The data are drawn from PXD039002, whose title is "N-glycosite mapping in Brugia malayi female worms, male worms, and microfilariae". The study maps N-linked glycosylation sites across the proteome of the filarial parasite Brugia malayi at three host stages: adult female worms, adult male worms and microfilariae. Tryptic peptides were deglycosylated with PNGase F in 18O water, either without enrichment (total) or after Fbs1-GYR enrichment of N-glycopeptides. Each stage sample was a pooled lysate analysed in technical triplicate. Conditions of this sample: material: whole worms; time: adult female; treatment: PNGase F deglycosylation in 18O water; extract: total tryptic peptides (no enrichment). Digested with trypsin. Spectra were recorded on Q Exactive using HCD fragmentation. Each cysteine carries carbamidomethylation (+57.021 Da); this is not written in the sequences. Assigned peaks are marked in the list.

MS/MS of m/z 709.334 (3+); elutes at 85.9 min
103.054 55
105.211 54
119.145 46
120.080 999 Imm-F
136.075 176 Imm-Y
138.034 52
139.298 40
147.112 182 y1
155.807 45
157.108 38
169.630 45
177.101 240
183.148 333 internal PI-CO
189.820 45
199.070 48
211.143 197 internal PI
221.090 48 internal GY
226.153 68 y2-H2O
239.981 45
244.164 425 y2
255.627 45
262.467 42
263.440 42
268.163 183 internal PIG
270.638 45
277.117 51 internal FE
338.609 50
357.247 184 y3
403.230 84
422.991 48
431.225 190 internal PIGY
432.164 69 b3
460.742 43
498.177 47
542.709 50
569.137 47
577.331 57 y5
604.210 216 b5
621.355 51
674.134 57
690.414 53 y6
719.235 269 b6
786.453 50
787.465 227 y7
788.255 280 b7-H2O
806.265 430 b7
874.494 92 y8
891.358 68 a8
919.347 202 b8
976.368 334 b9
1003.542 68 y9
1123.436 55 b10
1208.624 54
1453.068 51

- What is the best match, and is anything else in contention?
  RCDGDDSIGFESPIGYIPK (prob. 99%)

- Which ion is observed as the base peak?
  The ion Imm-F accounts for m/z 120.080: the immonium ion of phenylalanine.

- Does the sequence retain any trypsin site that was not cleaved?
  Cleavage was missed after R1, for a total of 1.